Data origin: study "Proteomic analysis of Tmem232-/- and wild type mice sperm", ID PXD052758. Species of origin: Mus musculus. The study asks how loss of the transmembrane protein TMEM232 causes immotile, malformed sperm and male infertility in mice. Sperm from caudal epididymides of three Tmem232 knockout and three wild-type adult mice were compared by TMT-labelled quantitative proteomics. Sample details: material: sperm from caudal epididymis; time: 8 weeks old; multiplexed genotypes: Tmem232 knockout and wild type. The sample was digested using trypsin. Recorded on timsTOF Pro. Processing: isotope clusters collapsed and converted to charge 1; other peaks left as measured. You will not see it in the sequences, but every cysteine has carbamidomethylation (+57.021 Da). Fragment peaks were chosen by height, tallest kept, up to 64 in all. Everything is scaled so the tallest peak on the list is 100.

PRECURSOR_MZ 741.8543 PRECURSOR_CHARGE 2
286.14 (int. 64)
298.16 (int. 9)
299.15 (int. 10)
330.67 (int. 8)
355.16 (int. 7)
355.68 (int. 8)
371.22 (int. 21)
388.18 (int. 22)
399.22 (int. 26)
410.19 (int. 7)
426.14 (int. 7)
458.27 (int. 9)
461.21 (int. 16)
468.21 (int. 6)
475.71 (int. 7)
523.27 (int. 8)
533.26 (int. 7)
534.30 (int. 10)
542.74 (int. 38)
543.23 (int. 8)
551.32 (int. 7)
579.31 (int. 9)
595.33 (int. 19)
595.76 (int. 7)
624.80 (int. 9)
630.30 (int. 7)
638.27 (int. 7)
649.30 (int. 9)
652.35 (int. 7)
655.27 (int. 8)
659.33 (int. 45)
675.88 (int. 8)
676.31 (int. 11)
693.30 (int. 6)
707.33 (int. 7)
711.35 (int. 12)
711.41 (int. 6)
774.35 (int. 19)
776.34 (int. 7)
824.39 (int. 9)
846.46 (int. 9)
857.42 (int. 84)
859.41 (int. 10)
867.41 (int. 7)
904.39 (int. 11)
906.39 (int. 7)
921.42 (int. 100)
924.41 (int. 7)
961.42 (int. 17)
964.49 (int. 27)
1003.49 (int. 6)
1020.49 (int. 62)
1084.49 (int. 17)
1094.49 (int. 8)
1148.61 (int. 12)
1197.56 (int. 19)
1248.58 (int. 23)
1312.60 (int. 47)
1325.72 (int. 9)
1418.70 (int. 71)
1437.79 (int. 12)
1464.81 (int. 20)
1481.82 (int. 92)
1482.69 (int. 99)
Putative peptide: AVDLYFDHLM[+15.9949]SR (almost certain, 99%)
Modifications: oxidation on M10 | Molecular formula: C66H99N17O20S | Calculated monoisotopic mass: 1481.6973 Da | Matched intensity: 48% | Bond coverage: 6 of 11 | Protein's organism: Mus musculus
Fragment matches: 286.14 = b3; 399.22 = b4; 458.27 = y4-CH4SO; 461.21 = y7(2+); 542.74 = y8(2+); 595.33 = y5-CH4SO; 659.33 = y5; 774.35 = y6; 824.39 = b7; 857.42 = y7-CH4SO; 904.39 = y7-NH3; 921.42 = y7; 1084.49 = y8; 1197.56 = y9; 1312.60 = y10; 1482.69 = precursor